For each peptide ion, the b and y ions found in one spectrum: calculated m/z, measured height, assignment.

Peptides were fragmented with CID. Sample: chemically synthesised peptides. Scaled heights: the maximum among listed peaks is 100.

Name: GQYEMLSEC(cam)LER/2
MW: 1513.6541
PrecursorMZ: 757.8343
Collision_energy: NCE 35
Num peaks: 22
304.162 12 y2
349.151 7 b3
397.179 1 y6++
417.246 9 y3
478.193 12 b4
519.241 2 y8++
577.276 34 y4
609.234 15 b5
665.294 25 y10++
706.319 33 y5
722.318 52 b6
729.324 6 y11++
793.351 100 y6
809.350 12 b7
906.435 49 y7
938.392 13 b8
1037.475 46 y8
1098.423 6 b9
1166.518 24 y9
1211.507 14 b10
1329.581 19 y10
1340.550 16 b11

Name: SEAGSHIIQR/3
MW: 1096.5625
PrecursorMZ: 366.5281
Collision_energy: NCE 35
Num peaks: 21
152.092 1 y2++
175.119 1 y1
217.082 26 b2
265.176 1 y4++
285.119 1 b6++
288.119 3 b3
303.178 1 y2
333.706 1 y5++
341.661 1 b7++
345.140 3 b4
377.222 1 y6++
405.733 16 y7++
416.262 2 y3
432.173 2 b5
441.251 100 y8++
462.233 1 b9++
505.773 4 y9++
529.346 1 y4
569.231 1 b6
666.405 1 y5
682.315 1 b7

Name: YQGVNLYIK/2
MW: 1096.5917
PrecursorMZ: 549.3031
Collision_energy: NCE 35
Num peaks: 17
260.197 1 y2
268.676 1 y4++
292.129 29 b2
349.151 3 b3
375.231 1 y6++
423.260 3 y3
448.219 3 b4
467.771 5 y8++
536.344 2 y4
562.262 1 b5
650.387 9 y5
675.346 1 b6
749.456 4 y6
806.477 100 y7
838.409 1 b7
934.536 3 y8
951.493 2 b8

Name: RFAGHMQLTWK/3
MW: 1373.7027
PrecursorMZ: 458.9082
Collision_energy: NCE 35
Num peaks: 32
147.113 12 y1
167.100 3 y2++
188.111 1 b3++
216.621 1 b4++
217.624 2 y3++
274.166 2 y4++
285.151 79 b5++
304.177 1 b2
333.192 16 y2
338.195 3 y5++
350.671 18 b6++
375.214 9 b3
403.715 18 y6++
414.700 100 b7++
432.235 56 b4
471.242 33 b8++
472.245 10 y7++
500.755 9 y8++
521.766 29 b9++
536.274 2 y9++
547.324 46 y4
569.294 93 b5
609.808 10 y10++
614.806 26 b10++
675.382 47 y5
700.335 14 b6
806.423 40 y6
828.393 4 b7
941.477 3 b8
943.482 1 y7
1042.525 3 b9
1071.540 1 y9

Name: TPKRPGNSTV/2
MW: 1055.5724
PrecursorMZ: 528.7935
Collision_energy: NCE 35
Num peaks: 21
199.108 5 b2
219.134 4 y2
306.166 1 y3
319.193 1 b6++
327.203 6 b3
365.696 1 y7++
376.214 5 b7++
419.730 23 b8++
429.743 100 y8++
470.254 47 b9++
477.230 1 y5
478.270 62 y9++
483.304 37 b4
574.283 49 y6
637.378 1 b6
730.384 30 y7
751.421 4 b7
838.453 2 b8
858.479 18 y8
939.501 1 b9
955.532 2 y9

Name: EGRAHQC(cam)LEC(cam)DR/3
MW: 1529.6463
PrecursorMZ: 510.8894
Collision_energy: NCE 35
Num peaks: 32
172.090 1 b3++
175.119 17 y1
225.592 1 y3++
276.138 19 b5++
290.113 6 y4++
290.146 6 y2
340.167 30 b6++
343.172 3 b3
346.655 6 y5++
414.210 6 b4
420.182 46 b7++
426.671 7 y6++
450.177 42 y3
476.725 28 b8++
490.700 56 y7++
541.246 12 b9++
551.268 100 b5
559.229 7 y8++
579.219 70 y4
594.748 3 y9++
621.261 3 b10++
672.798 3 y10++
678.775 62 b11++
679.327 62 b6
692.303 52 y5
701.309 4 y11++
839.358 1 b7
852.334 41 y6
952.442 2 b8
980.392 6 y7
1081.484 1 b9
1117.451 1 y8

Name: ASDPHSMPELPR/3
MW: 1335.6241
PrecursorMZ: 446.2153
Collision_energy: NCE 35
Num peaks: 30
159.076 9 b2
175.119 3 y1
193.132 1 y3++
254.611 1 b5++
257.653 3 y4++
272.172 7 y2
274.103 9 b3
298.127 1 b6++
306.179 58 y5++
363.647 20 b7++
371.156 3 b4
371.699 3 y6++
385.256 9 y3
412.174 3 b8++
415.215 6 y7++
476.695 5 b9++
483.745 16 y8++
508.215 1 b5
514.298 8 y4
532.271 95 y9++
533.237 68 b10++
581.763 1 b11++
589.785 100 y10++
595.247 1 b6
611.351 32 y5
726.288 18 b7
742.392 1 y6
829.424 2 y7
952.383 1 b9
1065.467 1 b10

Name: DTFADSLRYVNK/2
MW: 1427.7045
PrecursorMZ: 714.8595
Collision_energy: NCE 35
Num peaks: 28
217.082 1 b2
261.156 19 y2
360.224 5 y3
364.150 8 b3
435.187 8 b4
440.256 7 y7++
453.719 3 b8++
497.769 3 y8++
523.287 11 y4
533.288 15 y9++
535.251 2 b9++
550.214 9 b5
584.785 2 b10++
606.822 40 y10++
637.246 4 b6
641.807 1 b11++
657.346 100 y11++
679.389 16 y5
750.330 1 b7
792.473 10 y6
879.505 52 y7
906.432 18 b8
994.532 33 y8
1065.569 21 y9
1069.495 14 b9
1168.563 62 b10
1212.637 6 y10
1282.606 24 b11

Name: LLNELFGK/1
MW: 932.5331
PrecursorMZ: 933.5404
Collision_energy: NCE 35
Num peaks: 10
341.218 4 b3
351.203 83 y3
464.287 59 y4
470.261 80 b4
583.345 62 b5
593.329 23 y5
707.372 100 y6
730.413 80 b6
787.435 40 b7
820.456 33 y7

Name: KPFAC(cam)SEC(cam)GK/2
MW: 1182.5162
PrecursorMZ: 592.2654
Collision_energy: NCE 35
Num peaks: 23
204.134 4 y2
226.155 13 b2
346.165 3 b6++
364.165 21 y3
370.639 1 y6++
373.223 5 b3
406.157 1 y7++
410.687 1 b7++
444.261 6 b4
479.691 4 y8++
493.208 4 y4
519.213 8 b9++
528.218 100 y9++
580.240 13 y5
604.291 3 b5
691.323 4 b6
740.270 19 y6
811.307 41 y7
820.366 18 b7
958.376 50 y8
980.396 11 b8
1037.418 9 b9
1055.428 72 y9

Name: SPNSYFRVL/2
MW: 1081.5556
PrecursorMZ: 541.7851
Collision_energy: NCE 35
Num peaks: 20
185.092 12 b2
231.170 6 y2
299.135 6 b3
349.205 2 y5++
386.167 18 b4
387.271 29 y3
392.721 1 y6++
426.704 34 b7++
449.743 14 y7++
476.238 65 b8++
498.269 69 y8++
534.340 100 y4
549.230 3 b5
696.299 5 b6
697.403 74 y5
784.435 54 y6
852.400 18 b7
898.478 41 y7
951.468 9 b8
995.531 1 y8

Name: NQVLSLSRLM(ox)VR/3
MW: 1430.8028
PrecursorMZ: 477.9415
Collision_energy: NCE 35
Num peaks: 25
175.119 1 y1
211.115 1 y3++
243.109 24 b2
267.657 1 y4++
274.187 1 y2
342.177 14 b3
345.708 3 y5++
389.224 6 y6++
421.223 3 y3
445.766 6 y7++
449.759 2 b8++
455.261 3 b4
489.282 22 y8++
506.301 1 b9++
534.307 2 y4
542.293 1 b5
545.824 55 y9++
579.819 1 b10++
595.358 100 y10++
655.377 1 b6
659.387 3 y11++
690.408 1 y5
742.409 1 b7
977.556 1 y8
1011.595 1 b9

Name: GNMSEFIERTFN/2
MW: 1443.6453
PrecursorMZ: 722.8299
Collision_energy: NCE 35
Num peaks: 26
280.129 13 y2
303.112 4 b3
381.177 9 y3
390.144 5 b4
390.206 5 y6++
519.187 8 b5
528.261 2 y8++
532.745 4 b9++
537.278 38 y4
571.777 6 y9++
583.269 29 b10++
637.298 11 y10++
656.803 100 b11++
666.255 68 b6
666.321 68 y5
694.319 29 y11++
779.339 45 b7
779.405 45 y6
908.382 17 b8
926.473 35 y7
1055.516 11 y8
1064.483 36 b9
1142.548 14 y9
1165.531 44 b10
1273.588 2 y10
1312.599 23 b11

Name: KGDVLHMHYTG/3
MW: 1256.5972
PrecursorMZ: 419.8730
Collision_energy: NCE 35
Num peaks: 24
151.079 1 b3++
177.087 30 y2
186.124 1 b2
239.108 3 y4++
257.155 2 b5++
301.151 8 b3
325.685 24 b6++
340.150 18 y3
373.158 12 y6++
391.205 10 b7++
459.734 59 b8++
477.209 6 y4
479.234 17 y8++
513.303 13 b5
536.748 9 y9++
541.266 53 b9++
565.258 100 y10++
591.790 29 b10++
608.250 12 y5
650.362 2 b6
745.309 4 y6
781.403 1 b7
858.393 1 y7
918.461 1 b8